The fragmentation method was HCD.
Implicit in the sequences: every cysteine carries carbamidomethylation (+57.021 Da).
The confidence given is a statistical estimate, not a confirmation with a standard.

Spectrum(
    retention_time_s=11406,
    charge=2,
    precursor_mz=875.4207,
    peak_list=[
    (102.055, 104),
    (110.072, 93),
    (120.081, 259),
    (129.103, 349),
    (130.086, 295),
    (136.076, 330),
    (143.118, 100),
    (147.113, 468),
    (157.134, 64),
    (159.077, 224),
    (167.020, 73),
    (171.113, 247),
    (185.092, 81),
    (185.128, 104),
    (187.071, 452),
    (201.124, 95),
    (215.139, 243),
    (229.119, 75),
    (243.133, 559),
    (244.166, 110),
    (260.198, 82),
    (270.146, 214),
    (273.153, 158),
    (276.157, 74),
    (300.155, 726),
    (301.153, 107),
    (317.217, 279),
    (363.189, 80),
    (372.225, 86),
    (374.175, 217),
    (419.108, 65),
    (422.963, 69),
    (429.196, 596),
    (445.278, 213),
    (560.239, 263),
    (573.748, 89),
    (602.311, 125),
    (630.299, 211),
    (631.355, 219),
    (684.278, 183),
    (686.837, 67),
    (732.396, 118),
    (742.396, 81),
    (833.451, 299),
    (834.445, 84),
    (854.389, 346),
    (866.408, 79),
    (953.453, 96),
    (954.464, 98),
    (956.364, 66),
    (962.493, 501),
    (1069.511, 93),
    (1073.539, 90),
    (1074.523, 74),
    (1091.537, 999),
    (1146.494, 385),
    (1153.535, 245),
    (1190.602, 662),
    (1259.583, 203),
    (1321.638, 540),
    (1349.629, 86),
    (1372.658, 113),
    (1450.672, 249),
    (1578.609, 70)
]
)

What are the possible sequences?
1) DALEMVEETTWQGLK (confidence 99%)

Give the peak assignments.
y1+ +K 147.11, y2+ +L 260.20, y3+ +G 317.22, y4+ +Q 445.28, y5+ +W 631.36, y6+ +T 732.40, y7+ +T 833.45, y8+ +E 962.49, y9+ +E 1091.54, y10+ +V 1190.60, y11+ +M 1321.64, y12+ +E 1450.67, b2+ +DA 187.07, b3+ +L 300.16, b4+ +E 429.20, b5+ +M 560.24, y1-H2O+ 129.10, y1-NH3+ 130.09, a2+ 159.08, precursor-H2O++ 866.41, internal GL-CO 143.12, internal AL-CO 157.13, internal GL 171.11, internal AL 185.13, internal VE-CO 201.12, internal LE-CO 215.14, internal VE 229.12, internal LE 243.13, internal LEM 374.18, Imm-E 102.06

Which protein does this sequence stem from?
Very long-chain specific acyl-CoA dehydrogenase, mitochondrial (ACADVL, P49748), residues 123 to 137.